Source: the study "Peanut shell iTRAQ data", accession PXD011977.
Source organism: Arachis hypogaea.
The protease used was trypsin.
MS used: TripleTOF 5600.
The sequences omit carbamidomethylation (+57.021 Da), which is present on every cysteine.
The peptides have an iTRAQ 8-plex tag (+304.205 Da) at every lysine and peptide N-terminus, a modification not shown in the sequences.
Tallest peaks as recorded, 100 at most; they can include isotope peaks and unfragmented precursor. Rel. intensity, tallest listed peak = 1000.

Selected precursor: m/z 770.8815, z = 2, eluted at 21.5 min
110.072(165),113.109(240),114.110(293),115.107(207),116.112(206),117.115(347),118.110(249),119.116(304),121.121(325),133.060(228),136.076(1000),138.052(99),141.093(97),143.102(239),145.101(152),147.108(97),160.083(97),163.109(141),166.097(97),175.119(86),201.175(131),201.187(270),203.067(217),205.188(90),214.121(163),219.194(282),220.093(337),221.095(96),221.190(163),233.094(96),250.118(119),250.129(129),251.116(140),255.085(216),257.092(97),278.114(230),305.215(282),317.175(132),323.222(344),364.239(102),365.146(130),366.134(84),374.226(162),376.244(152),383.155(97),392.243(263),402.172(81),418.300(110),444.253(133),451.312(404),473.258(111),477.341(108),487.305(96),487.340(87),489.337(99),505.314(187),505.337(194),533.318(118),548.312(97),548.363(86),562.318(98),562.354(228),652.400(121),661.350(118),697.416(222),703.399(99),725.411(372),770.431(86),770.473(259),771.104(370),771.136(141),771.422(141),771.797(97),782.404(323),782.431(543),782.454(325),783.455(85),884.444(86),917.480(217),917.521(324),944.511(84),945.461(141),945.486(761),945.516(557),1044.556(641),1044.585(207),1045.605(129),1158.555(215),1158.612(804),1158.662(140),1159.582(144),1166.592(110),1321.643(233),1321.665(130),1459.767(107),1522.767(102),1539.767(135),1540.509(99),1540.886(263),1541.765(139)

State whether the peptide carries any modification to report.
None to report.

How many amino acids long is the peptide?
A total of 11 residues.

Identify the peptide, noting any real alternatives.
SLGYGYVNYSN
ID confidence: 0.99

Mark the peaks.
113.109 reporter, 114.110 reporter, 115.107 reporter, 116.112 reporter, 117.115 reporter, 118.110 reporter, 119.116 reporter, 121.121 reporter, 133.060 y1, 136.076 imm(Y), 203.067 y2-NH3, 220.093 y2, 221.095 y2 13C, 278.114 int(GYG), 365.146 y3-H2O, 366.134 y3-NH3, 383.155 y3, 392.243 b1, 477.341 a2, 505.337 b2, 562.354 b3, 697.416 a4, 725.411 b4, 782.431 b5, 945.486 b6, 1044.556 b7, 1158.612 b8, 1321.665 b9

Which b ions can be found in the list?
b1, b2, b3, b4, b5, b6, b7, b8 and b9.

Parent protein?
Polyadenylate-binding protein (Ahy_A06g030930, A0A445CXW8), residues 82 to 92; number of other genes with the same peptide: 2.

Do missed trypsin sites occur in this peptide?
Zero missed sites.

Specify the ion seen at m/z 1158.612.
The annotation at m/z 1158.612 is b8, which stands for the first 8 residues (SLGYGYVN), charge 1+.